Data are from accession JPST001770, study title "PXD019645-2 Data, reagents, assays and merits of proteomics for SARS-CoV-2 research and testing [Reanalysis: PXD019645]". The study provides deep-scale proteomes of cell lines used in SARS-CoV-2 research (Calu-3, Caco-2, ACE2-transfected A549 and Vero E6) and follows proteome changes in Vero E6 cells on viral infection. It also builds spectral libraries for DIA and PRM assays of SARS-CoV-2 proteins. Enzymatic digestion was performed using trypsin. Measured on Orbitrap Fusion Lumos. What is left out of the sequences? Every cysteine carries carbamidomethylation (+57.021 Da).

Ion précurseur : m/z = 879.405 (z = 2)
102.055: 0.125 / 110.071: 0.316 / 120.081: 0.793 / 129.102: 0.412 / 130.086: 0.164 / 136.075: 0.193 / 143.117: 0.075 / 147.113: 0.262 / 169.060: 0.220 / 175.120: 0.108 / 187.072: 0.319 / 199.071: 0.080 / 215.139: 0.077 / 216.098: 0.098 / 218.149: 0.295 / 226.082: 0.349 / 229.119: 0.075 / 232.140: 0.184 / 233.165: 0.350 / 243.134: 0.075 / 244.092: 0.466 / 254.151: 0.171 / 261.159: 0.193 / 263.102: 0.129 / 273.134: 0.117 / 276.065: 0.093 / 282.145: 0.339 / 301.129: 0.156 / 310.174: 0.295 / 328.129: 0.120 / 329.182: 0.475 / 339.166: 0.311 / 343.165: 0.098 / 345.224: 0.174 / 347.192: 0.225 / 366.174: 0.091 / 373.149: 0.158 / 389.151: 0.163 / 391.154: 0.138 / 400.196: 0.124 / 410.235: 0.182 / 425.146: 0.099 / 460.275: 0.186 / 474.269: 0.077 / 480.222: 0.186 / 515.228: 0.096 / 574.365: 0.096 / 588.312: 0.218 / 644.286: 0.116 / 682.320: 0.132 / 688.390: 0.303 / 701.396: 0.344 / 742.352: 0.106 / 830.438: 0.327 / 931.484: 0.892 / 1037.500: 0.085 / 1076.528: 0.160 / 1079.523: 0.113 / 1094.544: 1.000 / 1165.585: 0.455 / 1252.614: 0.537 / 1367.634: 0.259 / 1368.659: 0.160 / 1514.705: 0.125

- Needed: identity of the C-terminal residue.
  Arginine, i.e. R.

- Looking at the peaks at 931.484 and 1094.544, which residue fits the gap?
  The residue matching the gap of 163.060 is tyrosine (Y), residue mass 163.063.

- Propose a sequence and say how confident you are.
  ENFDSAYTELNEIGR [very high, 99%]

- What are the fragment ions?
  1094.54 [y9]; 931.48 [y8]; 120.08 [imm F]; 1252.61 [y11]; 244.09 [b2]; 1165.59 [y10]; 226.08 [b2-H2O]; 701.40 [y6]; 830.44 [y7]; 1367.63 [y12]; 588.31 [y5]; 136.08 [imm Y]; 232.14 [y2]; 345.22 [y3]; 1076.53 [y9-H2O]; 373.15 [b3-H2O]; 391.15 [b3]; 263.10 [internal-FD]; 102.06 [a1]; 1514.71 [y13]; 175.12 [y1]; 216.10 [a2]; 215.14 [internal-EL-CO]; 474.27 [y4]; 243.13 [internal-EL]